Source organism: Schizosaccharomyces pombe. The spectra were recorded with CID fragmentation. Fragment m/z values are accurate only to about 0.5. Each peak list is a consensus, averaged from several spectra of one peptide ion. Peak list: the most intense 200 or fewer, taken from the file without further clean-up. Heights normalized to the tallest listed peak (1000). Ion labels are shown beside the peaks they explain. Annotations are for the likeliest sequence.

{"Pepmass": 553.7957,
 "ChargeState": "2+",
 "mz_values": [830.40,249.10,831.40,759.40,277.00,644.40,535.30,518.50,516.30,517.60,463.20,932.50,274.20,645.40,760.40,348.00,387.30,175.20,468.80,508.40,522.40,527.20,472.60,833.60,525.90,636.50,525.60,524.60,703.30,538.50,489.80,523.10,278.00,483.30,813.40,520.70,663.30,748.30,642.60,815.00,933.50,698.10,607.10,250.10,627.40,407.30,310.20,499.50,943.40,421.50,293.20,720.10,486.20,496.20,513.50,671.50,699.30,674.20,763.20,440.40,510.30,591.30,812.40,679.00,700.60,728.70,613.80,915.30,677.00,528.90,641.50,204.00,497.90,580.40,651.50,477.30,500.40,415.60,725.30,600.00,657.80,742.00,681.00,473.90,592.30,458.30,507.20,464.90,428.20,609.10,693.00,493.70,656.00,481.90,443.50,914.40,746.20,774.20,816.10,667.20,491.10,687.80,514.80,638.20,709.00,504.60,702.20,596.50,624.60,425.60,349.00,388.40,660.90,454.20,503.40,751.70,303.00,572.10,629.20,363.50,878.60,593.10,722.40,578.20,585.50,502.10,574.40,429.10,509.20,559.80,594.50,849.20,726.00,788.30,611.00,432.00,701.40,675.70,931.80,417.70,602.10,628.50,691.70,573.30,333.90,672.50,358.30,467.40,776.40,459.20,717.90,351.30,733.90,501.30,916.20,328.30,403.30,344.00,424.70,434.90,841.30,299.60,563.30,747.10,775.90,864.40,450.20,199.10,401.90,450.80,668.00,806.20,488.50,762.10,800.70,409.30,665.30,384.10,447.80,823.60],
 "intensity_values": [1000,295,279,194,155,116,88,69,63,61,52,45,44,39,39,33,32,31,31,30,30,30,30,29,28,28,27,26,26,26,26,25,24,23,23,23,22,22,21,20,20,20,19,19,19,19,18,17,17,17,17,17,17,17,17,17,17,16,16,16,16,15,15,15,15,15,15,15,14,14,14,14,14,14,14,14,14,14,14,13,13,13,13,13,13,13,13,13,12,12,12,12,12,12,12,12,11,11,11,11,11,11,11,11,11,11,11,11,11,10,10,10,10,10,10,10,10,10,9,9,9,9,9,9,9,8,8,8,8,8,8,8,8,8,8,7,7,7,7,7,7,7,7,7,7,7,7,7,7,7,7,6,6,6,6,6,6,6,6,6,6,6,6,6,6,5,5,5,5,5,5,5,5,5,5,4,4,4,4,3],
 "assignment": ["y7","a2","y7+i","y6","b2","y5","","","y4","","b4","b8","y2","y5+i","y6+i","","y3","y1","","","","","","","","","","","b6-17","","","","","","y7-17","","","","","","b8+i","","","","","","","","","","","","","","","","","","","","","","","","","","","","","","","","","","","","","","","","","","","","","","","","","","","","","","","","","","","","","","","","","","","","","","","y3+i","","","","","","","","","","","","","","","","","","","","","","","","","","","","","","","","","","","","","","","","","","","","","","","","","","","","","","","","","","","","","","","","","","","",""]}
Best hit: YLADQELVR
Probability: 99%
Elemental formula: C49H79N13O16
Theoretical neutral mass: 1105.5768 Da
Share of listed intensity explained: 53%
Protein: UPF0659 protein C216.03 (SPBC216.03, Q9Y7K0)
Organism: Schizosaccharomyces pombe
Residues the ladder does not order: Y1-L2